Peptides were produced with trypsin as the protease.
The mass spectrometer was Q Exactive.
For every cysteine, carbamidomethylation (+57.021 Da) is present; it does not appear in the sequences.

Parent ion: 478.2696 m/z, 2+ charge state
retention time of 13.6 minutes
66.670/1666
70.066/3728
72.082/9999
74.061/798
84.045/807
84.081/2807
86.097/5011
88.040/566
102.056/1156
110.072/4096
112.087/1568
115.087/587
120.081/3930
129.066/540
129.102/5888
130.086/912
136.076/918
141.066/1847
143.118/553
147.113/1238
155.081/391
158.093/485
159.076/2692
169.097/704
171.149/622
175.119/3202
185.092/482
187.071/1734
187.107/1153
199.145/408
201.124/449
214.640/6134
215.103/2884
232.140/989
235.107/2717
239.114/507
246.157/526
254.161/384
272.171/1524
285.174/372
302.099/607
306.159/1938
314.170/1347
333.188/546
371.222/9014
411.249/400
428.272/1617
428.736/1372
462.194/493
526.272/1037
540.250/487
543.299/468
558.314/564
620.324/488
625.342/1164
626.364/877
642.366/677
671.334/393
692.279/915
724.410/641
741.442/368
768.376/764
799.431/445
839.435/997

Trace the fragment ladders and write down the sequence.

The precursor at m/z 478.2696 with charge 2+ has a neutral mass of 954.525 Da.

Reading the y ions from the C-terminus, with water plus a proton (19.018) as the start:
y1 175.119: +156.101 = R
y2 272.171: +97.052 = P
y3 428.272: +156.101 = R
y4 543.299: +115.027 = D
y5 642.366: +99.067 = V
y6 741.442: +99.076 = V
End of the y ladder to MH+: 214.09 = a gap, perhaps D + V

Stepping through the b ions from the N-terminus, beginning from a proton (1.007):
b2 215.103: +214.096 = a gap, perhaps D + V
b3 314.170: +99.067 = V

Partial sequence: {214.096}VVDRPR.

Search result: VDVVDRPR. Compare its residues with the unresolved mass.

214.096 Da is VD, whose residues add up to 214.095.
Its calculated mass is 954.525 Da, and the precursor gives 954.525.

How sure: 99%
Labelled peaks: imm(P) at 70.07; imm(V) at 72.08; imm(D) at 88.04; imm(R-NH3) at 112.09; y1-NH3 at 158.09; int VV-CO at 171.15; y1 at 175.12; a2 at 187.11; int VV at 199.15; b2 at 215.10; y2-H2O at 254.16; y2 at 272.17; b3 at 314.17; y6^2 at 371.22; y3-NH3 at 411.25; y3 at 428.27; y7^2 at 428.74; y4-NH3 at 526.27; y4 at 543.30; y5-NH3 at 625.34; y5 at 642.37; y6-NH3 at 724.41; y6 at 741.44; y7-NH3 at 839.44